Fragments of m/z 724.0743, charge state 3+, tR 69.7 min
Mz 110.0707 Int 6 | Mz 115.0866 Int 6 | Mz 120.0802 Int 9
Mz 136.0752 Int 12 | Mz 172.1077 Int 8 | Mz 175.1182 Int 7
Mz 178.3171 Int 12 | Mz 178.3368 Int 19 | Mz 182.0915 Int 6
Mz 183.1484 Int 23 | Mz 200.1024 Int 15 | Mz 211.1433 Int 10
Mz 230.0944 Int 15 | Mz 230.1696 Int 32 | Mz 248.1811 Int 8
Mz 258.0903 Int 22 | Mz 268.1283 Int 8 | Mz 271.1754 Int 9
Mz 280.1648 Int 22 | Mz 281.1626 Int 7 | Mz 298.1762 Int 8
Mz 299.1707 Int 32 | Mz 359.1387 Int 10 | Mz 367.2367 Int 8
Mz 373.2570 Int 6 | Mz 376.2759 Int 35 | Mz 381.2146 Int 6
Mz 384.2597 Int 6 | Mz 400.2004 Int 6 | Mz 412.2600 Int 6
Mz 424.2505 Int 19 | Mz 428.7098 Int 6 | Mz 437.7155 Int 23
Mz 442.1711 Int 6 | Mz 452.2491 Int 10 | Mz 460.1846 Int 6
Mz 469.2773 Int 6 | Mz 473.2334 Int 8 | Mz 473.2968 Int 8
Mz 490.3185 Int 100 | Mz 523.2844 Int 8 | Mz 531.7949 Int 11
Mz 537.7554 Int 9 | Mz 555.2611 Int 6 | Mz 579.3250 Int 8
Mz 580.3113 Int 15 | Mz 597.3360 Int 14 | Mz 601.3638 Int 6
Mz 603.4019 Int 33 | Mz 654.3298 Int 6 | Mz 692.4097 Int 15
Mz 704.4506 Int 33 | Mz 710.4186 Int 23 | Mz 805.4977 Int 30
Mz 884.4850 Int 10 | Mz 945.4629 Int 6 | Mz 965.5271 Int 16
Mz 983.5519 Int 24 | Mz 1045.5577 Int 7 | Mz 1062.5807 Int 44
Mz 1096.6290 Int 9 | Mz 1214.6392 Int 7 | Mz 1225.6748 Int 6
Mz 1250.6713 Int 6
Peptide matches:
- QAVLGAGLPISTPC(cam)TTINK(tmt) (99%)
Intensity explained: 71%
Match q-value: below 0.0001
From protein: Acetyl-CoA acetyltransferase, mitochondrial (ACAT1, P24752)
Position in protein: 106-124
Precursor neutral mass: 2169.201 Da
Fragment annotation:
Mz 110.0707 Int 6 "n/a" | Mz 115.0866 Int 6 "n/a" | Mz 120.0802 Int 9 "n/a"
Mz 136.0752 Int 12 "n/a" | Mz 172.1077 Int 8 "a2+" | Mz 175.1182 Int 7 "n/a"
Mz 178.3171 Int 12 "n/a" | Mz 178.3368 Int 19 "n/a" | Mz 182.0915 Int 6 "b2-H2O+"
Mz 183.1484 Int 23 "int LP-CO" | Mz 200.1024 Int 15 "b2+" | Mz 211.1433 Int 10 "int LP"
Mz 230.0944 Int 15 "int PC(cam)-CO" | Mz 230.1696 Int 32 "tag ion" | Mz 248.1811 Int 8 "n/a"
Mz 258.0903 Int 22 "int PC(cam)" | Mz 268.1283 Int 8 "n/a" | Mz 271.1754 Int 9 "a3+"
Mz 280.1648 Int 22 "int PIS-H2O" | Mz 281.1626 Int 7 "b3-H2O+" | Mz 298.1762 Int 8 "int PIS"
Mz 299.1707 Int 32 "b3+" | Mz 359.1387 Int 10 "int TPC(cam)" | Mz 367.2367 Int 8 "n/a"
Mz 373.2570 Int 6 "n/a" | Mz 376.2759 Int 35 "y1+" | Mz 381.2146 Int 6 "n/a"
Mz 384.2597 Int 6 "a4+" | Mz 400.2004 Int 6 "n/a" | Mz 412.2600 Int 6 "b4+"
Mz 424.2505 Int 19 "n/a" | Mz 428.7098 Int 6 "n/a" | Mz 437.7155 Int 23 "n/a"
Mz 442.1711 Int 6 "n/a" | Mz 452.2491 Int 10 "b5-NH3+" | Mz 460.1846 Int 6 "int TPC(cam)T"
Mz 469.2773 Int 6 "b5+" | Mz 473.2334 Int 8 "n/a" | Mz 473.2968 Int 8 "y2-NH3+"
Mz 490.3185 Int 100 "y2+" | Mz 523.2844 Int 8 "b6-NH3+" | Mz 531.7949 Int 11 "y7++"
Mz 537.7554 Int 9 "n/a" | Mz 555.2611 Int 6 "n/a" | Mz 579.3250 Int 8 "b7-H2O+"
Mz 580.3113 Int 15 "b7-NH3+" | Mz 597.3360 Int 14 "b7+" | Mz 601.3638 Int 6 "n/a"
Mz 603.4019 Int 33 "y3+" | Mz 654.3298 Int 6 "n/a" | Mz 692.4097 Int 15 "b8-H2O+"
Mz 704.4506 Int 33 "y4+" | Mz 710.4186 Int 23 "b8+" | Mz 805.4977 Int 30 "y5+"
Mz 884.4850 Int 10 "n/a" | Mz 945.4629 Int 6 "n/a" | Mz 965.5271 Int 16 "y6+"
Mz 983.5519 Int 24 "n/a" | Mz 1045.5577 Int 7 "y7-NH3+" | Mz 1062.5807 Int 44 "y7+"
Mz 1096.6290 Int 9 "n/a" | Mz 1214.6392 Int 7 "n/a" | Mz 1225.6748 Int 6 "n/a"
Mz 1250.6713 Int 6 "y9+"

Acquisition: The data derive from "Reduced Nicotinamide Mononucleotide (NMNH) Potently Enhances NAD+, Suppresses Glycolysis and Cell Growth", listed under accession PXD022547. The sample was prepared from Homo sapiens. The sample: material: cultured cells. Peptides were generated by digestion with trypsin. Acquired on Orbitrap Fusion Lumos with HCD.